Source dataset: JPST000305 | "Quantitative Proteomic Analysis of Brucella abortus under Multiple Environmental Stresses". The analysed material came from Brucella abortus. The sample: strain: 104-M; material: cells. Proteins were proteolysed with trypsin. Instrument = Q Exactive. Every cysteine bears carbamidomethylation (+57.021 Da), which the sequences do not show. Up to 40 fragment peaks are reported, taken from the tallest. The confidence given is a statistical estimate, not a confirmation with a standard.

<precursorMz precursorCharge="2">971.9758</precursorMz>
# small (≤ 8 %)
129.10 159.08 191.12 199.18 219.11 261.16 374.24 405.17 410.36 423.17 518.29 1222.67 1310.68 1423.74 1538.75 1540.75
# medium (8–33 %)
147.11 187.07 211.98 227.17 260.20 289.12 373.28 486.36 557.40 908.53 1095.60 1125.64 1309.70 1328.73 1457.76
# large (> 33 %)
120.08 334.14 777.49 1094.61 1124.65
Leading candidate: DAFADNSQWMGYALLLK (confident)
PTMs: none
Theoretical neutral mass: 1941.9295 Da
Mass error: +3.9 ppm
Explained intensity: 70%
Bond coverage: 14 of 16
Taxon: Brucella abortus
Identified fragments:
147.11: y(1)
260.20: y(2)
373.28: y(3)
486.36: y(4)
557.40: y(5)
777.49: y(7)
908.53: y(8)
1094.61: y(9)
1222.67: y(10)
1309.70: y(11)
1423.74: y(12)
1538.75: y(13)
187.07: b(2)
334.14: b(3)
405.17: b(4)
129.10: y(1)-H2O
159.08: a(2)
191.12: int(AF-CO)
199.18: int(LL-CO)
219.11: int(AF)
227.17: int(LL)
423.17: int(MGYA)
120.08: imm. F